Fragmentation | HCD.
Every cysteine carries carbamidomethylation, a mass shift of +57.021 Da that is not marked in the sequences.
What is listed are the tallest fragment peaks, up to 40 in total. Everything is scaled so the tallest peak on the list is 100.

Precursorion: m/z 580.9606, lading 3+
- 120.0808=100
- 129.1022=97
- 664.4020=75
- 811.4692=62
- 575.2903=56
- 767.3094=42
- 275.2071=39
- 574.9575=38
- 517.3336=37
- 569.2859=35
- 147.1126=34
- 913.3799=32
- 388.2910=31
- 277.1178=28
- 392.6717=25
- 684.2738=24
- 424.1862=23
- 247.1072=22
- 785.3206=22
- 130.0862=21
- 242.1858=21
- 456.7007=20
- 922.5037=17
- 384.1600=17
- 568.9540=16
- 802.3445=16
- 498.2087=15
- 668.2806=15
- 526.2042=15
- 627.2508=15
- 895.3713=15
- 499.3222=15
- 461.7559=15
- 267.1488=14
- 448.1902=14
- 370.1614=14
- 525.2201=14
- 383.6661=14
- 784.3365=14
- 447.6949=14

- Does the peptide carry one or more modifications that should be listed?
  None to report.

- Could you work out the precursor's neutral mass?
  1739.860 Da, which is the difference m/z − 1.00728 multiplied by 3.

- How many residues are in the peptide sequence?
  14 residues.

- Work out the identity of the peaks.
  147.1126 y1 +K
275.2071 y2 +K
388.2910 y3 +I
517.3336 y4 +E
664.4020 y5 +F
811.4692 y6 +F
802.3445 b7
129.1022 y1-18
130.0862 y1-17
499.3222 y4-18
922.5037 y7-17
461.7559 y7-17^2+
525.2201 b4-18
526.2042 b4-17
627.2508 b5-17
684.2738 b6-17
784.3365 b7-18
785.3206 b7-17
392.6717 b7-18^2+
913.3799 b8-17
456.7007 b8-18^2+
574.9575 p-18^3+
575.2903 p-17^3+
242.1858 int(IK)
277.1178 int(FE)
424.1862 int(FFE)
120.0808 imm F

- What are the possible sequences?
  QYNHTGTQFFEIKK 99%

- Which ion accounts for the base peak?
  m/z 120.0808 is imm F: the immonium ion of phenylalanine.

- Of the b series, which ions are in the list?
  b7.

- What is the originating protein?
  Tubulinyl-Tyr carboxypeptidase 1 (VASH1, Q7L8A9), residues 133 to 146.